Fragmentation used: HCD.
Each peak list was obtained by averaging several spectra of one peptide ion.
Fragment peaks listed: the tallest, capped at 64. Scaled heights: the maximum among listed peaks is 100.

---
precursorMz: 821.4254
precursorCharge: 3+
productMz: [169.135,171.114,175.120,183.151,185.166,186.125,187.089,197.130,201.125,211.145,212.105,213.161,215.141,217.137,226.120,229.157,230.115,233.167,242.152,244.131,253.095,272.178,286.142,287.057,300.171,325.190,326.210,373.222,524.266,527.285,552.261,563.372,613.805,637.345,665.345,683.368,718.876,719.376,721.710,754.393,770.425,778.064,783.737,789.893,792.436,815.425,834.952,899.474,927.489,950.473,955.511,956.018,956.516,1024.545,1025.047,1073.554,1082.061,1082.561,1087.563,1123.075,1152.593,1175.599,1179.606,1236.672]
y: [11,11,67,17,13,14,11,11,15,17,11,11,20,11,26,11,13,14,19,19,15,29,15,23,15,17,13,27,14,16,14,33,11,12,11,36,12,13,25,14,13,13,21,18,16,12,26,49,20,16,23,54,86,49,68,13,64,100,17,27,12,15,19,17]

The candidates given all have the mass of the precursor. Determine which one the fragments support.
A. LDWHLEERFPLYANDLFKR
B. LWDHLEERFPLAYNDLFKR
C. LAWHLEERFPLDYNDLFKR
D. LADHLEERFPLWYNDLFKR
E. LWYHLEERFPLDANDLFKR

(B)

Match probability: 0.99
Interpreted peaks:
y1+: 175.12
int(PL-CO): 183.15
int(PL): 211.15
int(DH): 253.10
a2+: 272.18
b2+: 300.17
a4+: 524.27
b4+: 552.26
y4+: 563.37
b9++: 613.81
a5+: 637.35
b5+: 665.35
y11-H2O++: 683.37
b11++: 718.88
b11++ M+1: 719.38
y17+++: 721.71
b12++: 754.39
y12++: 770.43
y18+++: 783.74
y6+: 792.44
parent-H2O+++: 815.43
y13++: 834.95
y14++: 899.47
y7+: 955.51
y15++: 956.02
y15++ M+1: 956.52
y16++: 1024.55
y16++ M+1: 1025.05
y17-NH3++: 1073.55
y17++: 1082.06
y17++ M+1: 1082.56
y10+: 1236.67